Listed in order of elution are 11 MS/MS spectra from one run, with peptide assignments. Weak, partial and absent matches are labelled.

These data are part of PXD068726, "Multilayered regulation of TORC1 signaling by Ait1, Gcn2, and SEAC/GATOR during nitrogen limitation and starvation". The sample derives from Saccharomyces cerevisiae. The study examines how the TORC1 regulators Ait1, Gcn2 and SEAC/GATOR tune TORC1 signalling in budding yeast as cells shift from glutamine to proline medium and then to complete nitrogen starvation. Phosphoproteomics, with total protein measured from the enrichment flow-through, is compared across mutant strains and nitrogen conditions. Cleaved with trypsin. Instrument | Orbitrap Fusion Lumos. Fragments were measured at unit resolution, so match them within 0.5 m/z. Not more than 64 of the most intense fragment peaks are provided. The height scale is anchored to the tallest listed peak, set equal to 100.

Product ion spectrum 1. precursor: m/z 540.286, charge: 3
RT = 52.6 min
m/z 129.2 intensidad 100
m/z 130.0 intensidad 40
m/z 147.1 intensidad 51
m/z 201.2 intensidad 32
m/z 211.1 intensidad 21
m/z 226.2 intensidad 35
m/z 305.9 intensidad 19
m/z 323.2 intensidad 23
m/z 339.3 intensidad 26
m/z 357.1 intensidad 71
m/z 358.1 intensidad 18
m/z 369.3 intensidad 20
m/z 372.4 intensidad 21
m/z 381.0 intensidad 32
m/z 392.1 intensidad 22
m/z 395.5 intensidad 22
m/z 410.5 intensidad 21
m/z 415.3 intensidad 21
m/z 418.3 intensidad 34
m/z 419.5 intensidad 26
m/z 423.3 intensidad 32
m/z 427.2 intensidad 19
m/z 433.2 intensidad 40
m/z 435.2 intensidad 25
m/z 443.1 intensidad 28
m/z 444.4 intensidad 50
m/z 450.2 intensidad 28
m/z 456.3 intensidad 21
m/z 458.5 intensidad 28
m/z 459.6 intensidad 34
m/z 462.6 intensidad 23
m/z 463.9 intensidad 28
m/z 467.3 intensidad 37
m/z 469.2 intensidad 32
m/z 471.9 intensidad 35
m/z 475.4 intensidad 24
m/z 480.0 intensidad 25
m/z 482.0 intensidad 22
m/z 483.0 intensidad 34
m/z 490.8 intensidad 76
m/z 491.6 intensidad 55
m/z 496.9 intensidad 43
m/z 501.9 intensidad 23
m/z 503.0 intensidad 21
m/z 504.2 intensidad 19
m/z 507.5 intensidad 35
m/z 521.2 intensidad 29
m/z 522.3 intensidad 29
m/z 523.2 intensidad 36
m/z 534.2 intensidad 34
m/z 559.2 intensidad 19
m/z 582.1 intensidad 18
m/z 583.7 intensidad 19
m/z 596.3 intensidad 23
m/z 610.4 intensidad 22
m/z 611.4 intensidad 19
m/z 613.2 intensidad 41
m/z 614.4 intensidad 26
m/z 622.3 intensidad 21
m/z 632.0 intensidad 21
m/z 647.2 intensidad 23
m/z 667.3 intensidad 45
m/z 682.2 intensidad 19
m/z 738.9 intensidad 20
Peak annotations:
ion	m/z
y1-H2O	129.2
y3 or b3	357.1
y1	147.1
y4	444.4
y8++	467.3
precursor-H3PO4+++	507.5
precursor-H2O+++	534.2
a2	201.2
b5	614.4
b5-H2O	596.3
y6-H3PO4	610.4
b2-H2O	211.1
Peptide call: EVKQEAPKS(ph)PSPLK selected as M+1
Assignment confidence: 60%
Also possible: EVKQEAPKSPS(ph)PLK selected as M+1 - 35%

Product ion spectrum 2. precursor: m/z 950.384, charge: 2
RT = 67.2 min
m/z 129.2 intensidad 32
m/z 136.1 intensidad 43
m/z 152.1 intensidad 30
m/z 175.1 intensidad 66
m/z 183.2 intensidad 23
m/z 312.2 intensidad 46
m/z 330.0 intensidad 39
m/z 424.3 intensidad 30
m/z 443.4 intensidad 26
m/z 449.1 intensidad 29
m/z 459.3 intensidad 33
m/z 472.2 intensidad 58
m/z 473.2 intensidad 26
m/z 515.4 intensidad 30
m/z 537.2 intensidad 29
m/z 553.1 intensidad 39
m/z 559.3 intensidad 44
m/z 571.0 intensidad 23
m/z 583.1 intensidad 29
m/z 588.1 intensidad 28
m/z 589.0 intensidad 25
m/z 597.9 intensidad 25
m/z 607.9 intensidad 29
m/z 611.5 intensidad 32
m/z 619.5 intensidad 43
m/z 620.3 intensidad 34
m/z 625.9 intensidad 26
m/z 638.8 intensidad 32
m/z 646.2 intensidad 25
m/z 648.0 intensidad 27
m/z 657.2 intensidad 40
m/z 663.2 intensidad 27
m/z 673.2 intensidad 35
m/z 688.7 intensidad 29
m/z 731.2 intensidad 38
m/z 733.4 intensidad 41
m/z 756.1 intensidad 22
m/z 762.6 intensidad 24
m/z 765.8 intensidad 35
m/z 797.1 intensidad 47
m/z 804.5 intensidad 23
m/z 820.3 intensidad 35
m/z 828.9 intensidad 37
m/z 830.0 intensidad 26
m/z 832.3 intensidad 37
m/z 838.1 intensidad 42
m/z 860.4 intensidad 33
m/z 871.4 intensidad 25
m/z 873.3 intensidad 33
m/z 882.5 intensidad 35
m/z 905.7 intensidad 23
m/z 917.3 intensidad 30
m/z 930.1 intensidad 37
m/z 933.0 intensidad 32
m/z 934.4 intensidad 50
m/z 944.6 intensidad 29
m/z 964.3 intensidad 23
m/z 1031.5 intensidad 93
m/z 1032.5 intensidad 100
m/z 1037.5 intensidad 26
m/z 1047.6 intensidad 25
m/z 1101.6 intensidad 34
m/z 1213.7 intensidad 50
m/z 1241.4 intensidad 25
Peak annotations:
ion	m/z
y10	1031.5
y1	175.1
y4	472.2
y9	934.4
y5	559.3
y7	733.4
y8	820.3
y9-NH3	917.3
b5	588.1
y6	646.2
b5-NH3	571.0
Peptide call: ENDNDLS(ph)PNSSSSPAER selected as M+1
Assignment confidence: 99%

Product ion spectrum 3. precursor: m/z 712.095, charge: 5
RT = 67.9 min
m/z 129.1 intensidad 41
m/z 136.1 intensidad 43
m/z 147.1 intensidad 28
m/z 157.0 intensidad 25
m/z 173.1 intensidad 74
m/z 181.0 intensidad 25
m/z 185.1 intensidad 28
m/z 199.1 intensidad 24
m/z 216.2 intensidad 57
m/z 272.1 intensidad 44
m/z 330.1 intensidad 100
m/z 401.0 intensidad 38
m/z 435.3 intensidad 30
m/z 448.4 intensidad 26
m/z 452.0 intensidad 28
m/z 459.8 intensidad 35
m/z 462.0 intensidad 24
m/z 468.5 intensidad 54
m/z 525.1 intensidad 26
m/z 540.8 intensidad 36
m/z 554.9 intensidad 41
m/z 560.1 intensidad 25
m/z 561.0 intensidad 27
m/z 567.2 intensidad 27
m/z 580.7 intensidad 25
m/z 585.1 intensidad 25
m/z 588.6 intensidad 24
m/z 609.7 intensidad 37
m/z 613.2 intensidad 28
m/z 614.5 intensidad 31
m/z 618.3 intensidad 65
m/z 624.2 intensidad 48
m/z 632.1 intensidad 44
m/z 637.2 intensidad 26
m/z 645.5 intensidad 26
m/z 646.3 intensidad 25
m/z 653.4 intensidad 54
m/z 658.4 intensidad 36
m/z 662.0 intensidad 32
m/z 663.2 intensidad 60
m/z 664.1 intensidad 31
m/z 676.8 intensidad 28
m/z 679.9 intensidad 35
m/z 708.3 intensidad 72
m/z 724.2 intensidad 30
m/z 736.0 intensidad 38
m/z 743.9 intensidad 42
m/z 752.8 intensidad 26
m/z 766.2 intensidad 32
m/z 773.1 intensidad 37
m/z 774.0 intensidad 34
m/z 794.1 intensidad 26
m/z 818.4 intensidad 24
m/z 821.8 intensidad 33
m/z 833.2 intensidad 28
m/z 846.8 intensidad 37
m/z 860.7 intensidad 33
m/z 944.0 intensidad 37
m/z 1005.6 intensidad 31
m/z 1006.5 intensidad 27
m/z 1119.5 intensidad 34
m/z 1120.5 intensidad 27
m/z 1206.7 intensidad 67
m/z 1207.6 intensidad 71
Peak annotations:
ion	m/z
a2	173.1
precursor-H2O^5	708.3
y2	272.1
Y immonium	136.1
y5	658.4
y1-H2O	157.0
Peptide call: EAM(ox)AIS(ph)EHNVKDDSDLS(ph)DKDNEYDEEKPR selected as M+1
Assignment confidence: 25%
Also possible: EAM(ox)AIS(ph)EHNVKDDS(ph)DLSDKDNEYDEEKPR selected as M+1 - 15%; EAM(ox)AISEHNVKDDS(ph)DLS(ph)DKDNEYDEEKPR selected as M+1 - 10%

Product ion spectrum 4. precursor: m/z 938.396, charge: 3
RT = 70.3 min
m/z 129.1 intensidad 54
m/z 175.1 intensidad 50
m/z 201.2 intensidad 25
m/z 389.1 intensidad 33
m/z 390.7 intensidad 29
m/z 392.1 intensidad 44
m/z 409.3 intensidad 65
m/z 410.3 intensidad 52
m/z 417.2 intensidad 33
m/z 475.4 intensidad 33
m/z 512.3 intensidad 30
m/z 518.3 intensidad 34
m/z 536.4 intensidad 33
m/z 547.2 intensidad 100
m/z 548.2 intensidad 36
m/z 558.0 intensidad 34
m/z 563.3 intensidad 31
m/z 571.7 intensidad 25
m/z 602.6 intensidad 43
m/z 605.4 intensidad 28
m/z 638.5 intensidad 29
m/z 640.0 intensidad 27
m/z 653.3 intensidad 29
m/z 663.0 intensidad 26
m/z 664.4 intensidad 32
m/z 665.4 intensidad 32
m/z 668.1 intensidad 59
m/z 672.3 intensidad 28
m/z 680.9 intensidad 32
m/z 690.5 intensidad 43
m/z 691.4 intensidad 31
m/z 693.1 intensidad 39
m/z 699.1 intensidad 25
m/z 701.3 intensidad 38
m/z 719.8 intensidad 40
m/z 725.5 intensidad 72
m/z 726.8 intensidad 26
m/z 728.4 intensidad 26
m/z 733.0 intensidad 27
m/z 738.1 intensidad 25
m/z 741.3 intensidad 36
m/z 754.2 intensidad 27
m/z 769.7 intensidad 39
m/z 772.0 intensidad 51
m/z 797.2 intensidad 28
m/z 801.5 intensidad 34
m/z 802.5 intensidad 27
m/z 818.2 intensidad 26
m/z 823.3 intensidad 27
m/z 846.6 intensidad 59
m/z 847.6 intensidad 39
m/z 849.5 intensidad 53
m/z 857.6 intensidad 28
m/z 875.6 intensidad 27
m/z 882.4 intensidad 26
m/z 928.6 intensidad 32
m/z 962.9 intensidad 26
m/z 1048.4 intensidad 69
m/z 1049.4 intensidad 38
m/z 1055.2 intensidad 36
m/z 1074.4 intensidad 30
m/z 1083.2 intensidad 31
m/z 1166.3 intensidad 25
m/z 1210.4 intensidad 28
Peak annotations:
ion	m/z
b4	547.2
y10 or b9	1048.4
y3	409.3
a1	129.1
y9-H3PO4	849.5
y1	175.1
y15++	769.7
b4 isotope	548.2
y5-H3PO4	563.3
b11++	638.5
y13-H3PO4++	605.4
y14-H3PO4++	663.0
Peptide call: RFQDPSDSDLNDDGDSTGTGAAT(ph)PHR selected as M+1
Assignment confidence: 75%
Also possible: RFQDPSDSDLNDDGDS(ph)TGTGAATPHR selected as M+1 - 10%

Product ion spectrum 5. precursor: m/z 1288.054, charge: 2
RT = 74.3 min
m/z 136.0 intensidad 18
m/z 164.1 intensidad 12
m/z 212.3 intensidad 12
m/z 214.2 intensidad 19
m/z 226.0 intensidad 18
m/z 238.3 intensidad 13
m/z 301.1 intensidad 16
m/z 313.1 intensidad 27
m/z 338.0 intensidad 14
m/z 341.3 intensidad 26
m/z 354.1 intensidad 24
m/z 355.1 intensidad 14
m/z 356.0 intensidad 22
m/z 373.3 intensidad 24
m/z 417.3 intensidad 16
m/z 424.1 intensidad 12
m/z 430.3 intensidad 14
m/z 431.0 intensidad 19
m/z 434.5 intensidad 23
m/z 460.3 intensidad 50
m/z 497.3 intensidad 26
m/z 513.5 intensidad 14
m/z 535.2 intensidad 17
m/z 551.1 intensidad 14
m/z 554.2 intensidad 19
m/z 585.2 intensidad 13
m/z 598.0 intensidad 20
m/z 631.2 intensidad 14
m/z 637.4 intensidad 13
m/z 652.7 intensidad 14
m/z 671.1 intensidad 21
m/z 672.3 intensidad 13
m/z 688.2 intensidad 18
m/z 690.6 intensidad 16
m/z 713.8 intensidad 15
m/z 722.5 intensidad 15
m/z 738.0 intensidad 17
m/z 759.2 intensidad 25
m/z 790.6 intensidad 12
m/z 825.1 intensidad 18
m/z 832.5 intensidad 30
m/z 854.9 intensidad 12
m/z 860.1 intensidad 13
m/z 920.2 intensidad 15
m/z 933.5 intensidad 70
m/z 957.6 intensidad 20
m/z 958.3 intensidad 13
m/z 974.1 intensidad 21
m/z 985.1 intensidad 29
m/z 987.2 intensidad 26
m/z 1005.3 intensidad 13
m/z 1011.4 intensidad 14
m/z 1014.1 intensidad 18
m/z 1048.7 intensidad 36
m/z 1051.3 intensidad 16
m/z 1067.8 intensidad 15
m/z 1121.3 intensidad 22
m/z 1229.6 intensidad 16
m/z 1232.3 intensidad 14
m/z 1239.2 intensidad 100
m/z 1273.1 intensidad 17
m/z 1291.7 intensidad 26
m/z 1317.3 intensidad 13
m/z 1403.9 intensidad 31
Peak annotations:
ion	m/z
y9	933.5
y4	460.3
y10	1048.7
y8	832.5
y12	1291.7
b7	759.2
y3	373.3
b3-H2O	354.1
b2-NH3	226.0
b6	688.2
Peptide call: KNESNDAEVS(ph)ENEDTTGLTSPTR selected as M+1
Assignment confidence: 75%

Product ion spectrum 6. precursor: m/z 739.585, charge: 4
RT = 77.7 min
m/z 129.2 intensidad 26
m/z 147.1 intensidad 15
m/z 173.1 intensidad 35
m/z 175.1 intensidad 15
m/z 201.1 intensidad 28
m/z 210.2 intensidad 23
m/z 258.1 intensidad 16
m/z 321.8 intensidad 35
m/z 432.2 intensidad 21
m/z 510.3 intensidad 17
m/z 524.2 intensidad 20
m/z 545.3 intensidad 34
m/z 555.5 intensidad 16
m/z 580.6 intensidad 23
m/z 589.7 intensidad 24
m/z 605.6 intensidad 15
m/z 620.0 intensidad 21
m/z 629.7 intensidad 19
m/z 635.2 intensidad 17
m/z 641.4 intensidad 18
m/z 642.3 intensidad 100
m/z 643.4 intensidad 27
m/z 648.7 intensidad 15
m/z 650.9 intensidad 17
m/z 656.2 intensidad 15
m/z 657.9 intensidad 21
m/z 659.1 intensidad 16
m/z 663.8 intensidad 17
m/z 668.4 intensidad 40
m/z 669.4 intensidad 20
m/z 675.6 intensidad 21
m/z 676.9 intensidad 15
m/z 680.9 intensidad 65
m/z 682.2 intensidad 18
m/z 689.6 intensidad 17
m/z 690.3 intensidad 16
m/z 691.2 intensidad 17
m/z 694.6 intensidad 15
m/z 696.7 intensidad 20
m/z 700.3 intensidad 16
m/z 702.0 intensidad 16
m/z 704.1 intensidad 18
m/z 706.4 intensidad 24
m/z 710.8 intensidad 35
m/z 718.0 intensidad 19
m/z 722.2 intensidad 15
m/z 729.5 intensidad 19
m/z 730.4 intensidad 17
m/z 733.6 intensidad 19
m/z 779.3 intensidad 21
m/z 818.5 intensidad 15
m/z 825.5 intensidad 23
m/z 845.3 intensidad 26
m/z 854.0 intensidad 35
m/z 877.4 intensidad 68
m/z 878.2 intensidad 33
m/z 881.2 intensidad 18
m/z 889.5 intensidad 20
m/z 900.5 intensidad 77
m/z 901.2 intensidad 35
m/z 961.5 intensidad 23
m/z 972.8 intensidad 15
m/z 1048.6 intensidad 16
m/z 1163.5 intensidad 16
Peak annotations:
ion	m/z
y6	642.3
b13-H3PO4++	680.9
b16-H3PO4++	854.0
y6++	321.8
y5	545.3
y6 isotope	643.4
b9	961.5
b9-H3PO4++	432.2
y8	889.5
y7	729.5
b18+++	689.6
b7-H2O	690.3
y1	175.1
Peptide call: GTSASHS(ph)PRPFRPC(cam)ADC(cam)TC(cam)SPGLLSR selected as M+1
Assignment confidence: 30%
Also possible: GT(ph)SASHSPRPFRPC(cam)ADC(cam)TC(cam)SPGLLSR selected as M+1 - 25%; GTS(ph)ASHSPRPFRPC(cam)ADC(cam)TC(cam)SPGLLSR selected as M+1 - 15%; GTSAS(ph)HSPRPFRPC(cam)ADC(cam)TC(cam)SPGLLSR selected as M+1 - 15%

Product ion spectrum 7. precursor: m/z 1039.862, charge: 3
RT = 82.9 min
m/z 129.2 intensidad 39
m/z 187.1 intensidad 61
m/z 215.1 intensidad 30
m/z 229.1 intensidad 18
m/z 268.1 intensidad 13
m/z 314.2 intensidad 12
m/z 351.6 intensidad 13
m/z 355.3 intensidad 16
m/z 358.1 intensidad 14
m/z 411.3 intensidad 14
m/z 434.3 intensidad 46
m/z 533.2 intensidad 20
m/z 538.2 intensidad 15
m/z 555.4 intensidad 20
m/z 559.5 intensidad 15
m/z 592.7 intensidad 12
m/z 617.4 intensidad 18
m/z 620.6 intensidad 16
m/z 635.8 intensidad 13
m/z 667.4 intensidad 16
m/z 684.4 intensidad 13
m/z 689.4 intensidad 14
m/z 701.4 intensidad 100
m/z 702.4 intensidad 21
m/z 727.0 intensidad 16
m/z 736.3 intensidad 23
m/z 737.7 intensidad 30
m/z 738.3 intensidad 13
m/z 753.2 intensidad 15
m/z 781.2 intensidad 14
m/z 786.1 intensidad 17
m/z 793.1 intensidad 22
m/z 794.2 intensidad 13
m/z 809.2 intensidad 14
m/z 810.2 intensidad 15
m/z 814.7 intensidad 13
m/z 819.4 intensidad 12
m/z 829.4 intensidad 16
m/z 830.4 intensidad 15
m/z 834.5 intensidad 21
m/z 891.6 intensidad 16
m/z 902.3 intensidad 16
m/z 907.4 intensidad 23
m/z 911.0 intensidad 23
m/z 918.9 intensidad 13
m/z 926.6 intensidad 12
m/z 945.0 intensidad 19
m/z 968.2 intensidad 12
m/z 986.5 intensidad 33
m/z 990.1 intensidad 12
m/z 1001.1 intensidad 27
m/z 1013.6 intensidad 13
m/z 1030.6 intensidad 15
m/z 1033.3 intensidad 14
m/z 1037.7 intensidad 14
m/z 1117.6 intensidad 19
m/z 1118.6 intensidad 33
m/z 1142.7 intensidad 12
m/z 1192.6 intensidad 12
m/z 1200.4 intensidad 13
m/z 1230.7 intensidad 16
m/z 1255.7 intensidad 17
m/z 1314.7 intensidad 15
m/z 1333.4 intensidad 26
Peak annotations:
ion	m/z
y7	701.4
a2	187.1
y4	434.3
y1-H2O	129.2
y14++	737.7
b2	215.1
b7-H3PO4	736.3
y7 isotope	702.4
y5	533.2
y11	1117.6
y8	829.4
y12	1230.7
y10	1030.6
y11++	559.5
b3-H2O	268.1
y10-NH3	1013.6
Peptide call: TIAS(ph)PQRPLSGQNVNNELSNSKPAVSAEK selected as M+1
Assignment confidence: 85%
Also possible: T(ph)IASPQRPLSGQNVNNELSNSKPAVSAEK selected as M+1 - 5%

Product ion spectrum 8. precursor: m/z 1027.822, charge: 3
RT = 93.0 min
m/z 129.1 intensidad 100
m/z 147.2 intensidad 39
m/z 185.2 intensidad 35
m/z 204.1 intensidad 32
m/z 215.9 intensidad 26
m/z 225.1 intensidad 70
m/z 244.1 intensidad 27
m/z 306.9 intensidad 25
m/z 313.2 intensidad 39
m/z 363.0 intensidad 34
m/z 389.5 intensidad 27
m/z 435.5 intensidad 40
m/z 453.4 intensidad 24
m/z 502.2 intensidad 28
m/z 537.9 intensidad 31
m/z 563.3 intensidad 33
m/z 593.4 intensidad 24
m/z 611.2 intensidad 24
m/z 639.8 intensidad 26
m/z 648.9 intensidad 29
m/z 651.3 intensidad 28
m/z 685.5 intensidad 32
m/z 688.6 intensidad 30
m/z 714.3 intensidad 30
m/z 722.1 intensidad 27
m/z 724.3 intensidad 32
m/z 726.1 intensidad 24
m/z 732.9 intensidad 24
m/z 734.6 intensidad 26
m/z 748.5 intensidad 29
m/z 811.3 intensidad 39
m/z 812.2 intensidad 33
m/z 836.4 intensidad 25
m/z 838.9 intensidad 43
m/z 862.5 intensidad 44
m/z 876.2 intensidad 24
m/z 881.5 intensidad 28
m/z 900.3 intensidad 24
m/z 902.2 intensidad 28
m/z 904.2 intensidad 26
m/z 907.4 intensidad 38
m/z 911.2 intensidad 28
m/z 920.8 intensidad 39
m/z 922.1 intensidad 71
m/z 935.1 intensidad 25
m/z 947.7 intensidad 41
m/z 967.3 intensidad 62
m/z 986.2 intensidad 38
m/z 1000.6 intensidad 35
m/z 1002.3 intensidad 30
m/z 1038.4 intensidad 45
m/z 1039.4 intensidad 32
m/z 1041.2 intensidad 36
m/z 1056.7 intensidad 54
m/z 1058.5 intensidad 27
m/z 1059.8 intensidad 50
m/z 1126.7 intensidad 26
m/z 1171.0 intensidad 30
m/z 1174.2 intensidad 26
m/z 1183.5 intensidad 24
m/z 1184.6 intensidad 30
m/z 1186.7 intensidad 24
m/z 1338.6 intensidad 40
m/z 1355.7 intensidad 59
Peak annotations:
ion	m/z
y1-H2O	129.1
b2	225.1
b10	1056.7
b10-H2O	1038.4
y1	147.2
b7	811.3
b6++	363.0
b10-H2O isotope	1039.4
b6	724.3
b11	1184.6
b8-NH3	881.5
y21-H2O++	1126.7
b17++ or y25-H2O+++	904.2
y16++ or y17-H3PO4++	900.3
Peptide call: HSQEQNSSSAKPSQIPTVSS(ph)PLGFEETK selected as M+1
Assignment confidence: 45%
Also possible: HSQEQNSSSAKPSQIPTVSSPLGFEET(ph)K selected as M+1 - 30%; HSQEQNSSSAKPSQIPTVS(ph)SPLGFEETK selected as M+1 - 10%

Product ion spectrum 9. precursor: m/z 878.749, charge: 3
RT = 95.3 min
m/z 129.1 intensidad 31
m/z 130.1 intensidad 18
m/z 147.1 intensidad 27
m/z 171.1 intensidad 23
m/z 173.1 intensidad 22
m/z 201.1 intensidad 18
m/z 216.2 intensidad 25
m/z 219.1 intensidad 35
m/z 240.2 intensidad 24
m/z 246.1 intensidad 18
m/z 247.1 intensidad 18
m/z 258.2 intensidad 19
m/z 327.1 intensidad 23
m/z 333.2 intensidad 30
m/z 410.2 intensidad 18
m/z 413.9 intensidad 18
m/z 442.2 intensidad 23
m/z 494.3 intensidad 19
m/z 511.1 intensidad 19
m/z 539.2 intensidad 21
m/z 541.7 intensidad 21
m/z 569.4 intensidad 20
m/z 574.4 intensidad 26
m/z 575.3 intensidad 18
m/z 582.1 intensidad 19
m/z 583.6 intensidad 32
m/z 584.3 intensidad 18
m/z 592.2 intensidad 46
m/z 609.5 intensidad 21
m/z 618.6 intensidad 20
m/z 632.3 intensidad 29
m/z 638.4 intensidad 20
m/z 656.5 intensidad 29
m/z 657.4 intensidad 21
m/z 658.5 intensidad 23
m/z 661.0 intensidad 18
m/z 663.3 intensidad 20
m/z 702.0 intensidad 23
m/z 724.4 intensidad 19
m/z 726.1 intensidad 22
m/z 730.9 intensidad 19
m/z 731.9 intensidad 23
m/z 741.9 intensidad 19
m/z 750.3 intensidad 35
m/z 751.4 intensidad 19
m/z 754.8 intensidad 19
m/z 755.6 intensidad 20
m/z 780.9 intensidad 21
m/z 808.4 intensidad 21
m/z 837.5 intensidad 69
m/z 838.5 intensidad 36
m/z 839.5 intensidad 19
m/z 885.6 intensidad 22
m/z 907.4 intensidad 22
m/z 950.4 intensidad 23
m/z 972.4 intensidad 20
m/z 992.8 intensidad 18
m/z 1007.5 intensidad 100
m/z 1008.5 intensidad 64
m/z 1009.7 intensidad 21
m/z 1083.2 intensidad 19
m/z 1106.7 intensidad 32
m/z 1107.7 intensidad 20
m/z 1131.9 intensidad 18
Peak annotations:
ion	m/z
y10	1007.5
y8	837.5
y10 isotope	1008.5
b10++	592.2
y8 isotope	838.5
a2	219.1
y7	750.3
y11	1106.7
y1-H2O	129.1
y1	147.1
y9	950.4
y14++	726.1
y11 isotope	1107.7
b9-H3PO4	972.4
y6	663.3
y7 isotope	751.4
y2	246.1
Peptide call: DMPTES(ph)NKSINETVGLSSTTNTVK selected as M+1
Assignment confidence: 45%
Also possible: DMPTESNKS(ph)INETVGLSSTTNTVK selected as M+1 - 30%; DMPT(ph)ESNKSINETVGLSSTTNTVK selected as M+1 - 15%; DMPTESNKSINET(ph)VGLSSTTNTVK selected as M+1 - 5%

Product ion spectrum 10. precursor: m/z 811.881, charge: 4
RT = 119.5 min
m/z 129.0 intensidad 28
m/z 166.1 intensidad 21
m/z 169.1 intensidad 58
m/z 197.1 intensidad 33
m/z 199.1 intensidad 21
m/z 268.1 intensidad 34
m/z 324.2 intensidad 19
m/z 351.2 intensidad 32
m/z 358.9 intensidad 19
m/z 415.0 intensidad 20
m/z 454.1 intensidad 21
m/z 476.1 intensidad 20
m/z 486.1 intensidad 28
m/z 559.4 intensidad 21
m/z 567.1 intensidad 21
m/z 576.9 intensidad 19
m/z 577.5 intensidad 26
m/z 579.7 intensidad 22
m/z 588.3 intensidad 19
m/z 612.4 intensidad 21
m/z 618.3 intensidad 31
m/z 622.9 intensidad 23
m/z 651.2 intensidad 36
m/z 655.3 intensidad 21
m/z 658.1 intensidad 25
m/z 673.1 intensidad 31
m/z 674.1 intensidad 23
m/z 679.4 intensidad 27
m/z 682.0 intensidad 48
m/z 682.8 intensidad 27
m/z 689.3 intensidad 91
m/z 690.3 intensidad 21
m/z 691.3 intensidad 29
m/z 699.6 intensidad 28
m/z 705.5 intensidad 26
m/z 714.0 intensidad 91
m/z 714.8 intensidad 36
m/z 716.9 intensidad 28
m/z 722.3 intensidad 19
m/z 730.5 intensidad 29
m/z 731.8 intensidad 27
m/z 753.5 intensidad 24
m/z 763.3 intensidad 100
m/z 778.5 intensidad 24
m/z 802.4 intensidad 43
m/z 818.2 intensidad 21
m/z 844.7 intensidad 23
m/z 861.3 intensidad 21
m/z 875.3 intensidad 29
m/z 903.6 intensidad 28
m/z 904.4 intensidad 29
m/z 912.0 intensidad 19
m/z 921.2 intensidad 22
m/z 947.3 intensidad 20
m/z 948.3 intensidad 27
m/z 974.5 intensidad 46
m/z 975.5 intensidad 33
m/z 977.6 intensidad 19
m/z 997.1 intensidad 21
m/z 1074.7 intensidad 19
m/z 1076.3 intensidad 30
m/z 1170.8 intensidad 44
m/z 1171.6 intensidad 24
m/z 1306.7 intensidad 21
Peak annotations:
ion	m/z
y6	689.3
b2-NH3	169.1
y9	974.5
y11	1170.8
y7	802.4
y9 isotope	975.5
y5	618.3
b10	1076.3
y8	903.6
y1-H2O	129.0
y11 isotope	1171.6
b8	818.2
y6 isotope	690.3
b9	947.3
Peptide call: KGSGEDDEEETETT(ph)PTSTVPVATIAQETLK selected as M+1
Assignment confidence: 40%
Also possible: KGSGEDDEEETETTPTS(ph)TVPVATIAQETLK selected as M+1 - 15%; KGSGEDDEEETETTPT(ph)STVPVATIAQETLK selected as M+1 - 10%; KGSGEDDEEETET(ph)TPTSTVPVATIAQETLK selected as M+1 - 10%

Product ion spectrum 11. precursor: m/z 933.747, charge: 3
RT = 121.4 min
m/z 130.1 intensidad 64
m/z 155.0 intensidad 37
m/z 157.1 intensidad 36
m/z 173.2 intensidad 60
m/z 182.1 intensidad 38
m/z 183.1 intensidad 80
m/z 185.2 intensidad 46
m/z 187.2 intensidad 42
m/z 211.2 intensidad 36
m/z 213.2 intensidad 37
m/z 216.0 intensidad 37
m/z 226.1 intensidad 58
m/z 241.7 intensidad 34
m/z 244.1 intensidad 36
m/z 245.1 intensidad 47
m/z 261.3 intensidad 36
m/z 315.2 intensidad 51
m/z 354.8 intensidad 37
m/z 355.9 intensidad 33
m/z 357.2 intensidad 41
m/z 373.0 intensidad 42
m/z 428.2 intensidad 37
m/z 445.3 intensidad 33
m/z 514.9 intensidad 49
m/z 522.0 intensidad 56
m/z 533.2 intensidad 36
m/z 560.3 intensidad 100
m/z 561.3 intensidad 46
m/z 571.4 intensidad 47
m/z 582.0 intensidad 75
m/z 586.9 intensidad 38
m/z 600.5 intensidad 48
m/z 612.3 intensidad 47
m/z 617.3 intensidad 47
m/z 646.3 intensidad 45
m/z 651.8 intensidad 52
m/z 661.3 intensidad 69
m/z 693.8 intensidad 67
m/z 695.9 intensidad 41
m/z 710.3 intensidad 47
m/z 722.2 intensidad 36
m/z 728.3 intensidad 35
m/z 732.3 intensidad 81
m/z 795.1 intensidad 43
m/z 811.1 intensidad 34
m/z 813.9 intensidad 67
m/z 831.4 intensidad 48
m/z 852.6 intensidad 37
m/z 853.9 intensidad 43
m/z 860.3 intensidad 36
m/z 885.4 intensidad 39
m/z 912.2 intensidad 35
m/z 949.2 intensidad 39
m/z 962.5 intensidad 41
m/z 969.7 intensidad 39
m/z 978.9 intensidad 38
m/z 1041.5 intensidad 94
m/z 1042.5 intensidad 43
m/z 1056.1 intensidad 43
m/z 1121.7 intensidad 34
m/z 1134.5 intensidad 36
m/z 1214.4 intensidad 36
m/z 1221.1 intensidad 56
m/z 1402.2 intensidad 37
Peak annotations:
ion	m/z
y5	560.3
y10	1041.5
y7	732.3
y6	661.3
b2	173.2
b3-H2O	226.1
y8	831.4
b6	617.3
y5 isotope	561.3
y10 isotope	1042.5
b3	244.1
y2	261.3
Peptide call: TAAEEDPDTSGMELT(ph)EPIVATPDSNK selected as M+1
Assignment confidence: 45%
Also possible: TAAEEDPDTS(ph)GMELTEPIVATPDSNK selected as M+1 - 25%; TAAEEDPDT(ph)SGMELTEPIVATPDSNK selected as M+1 - 20%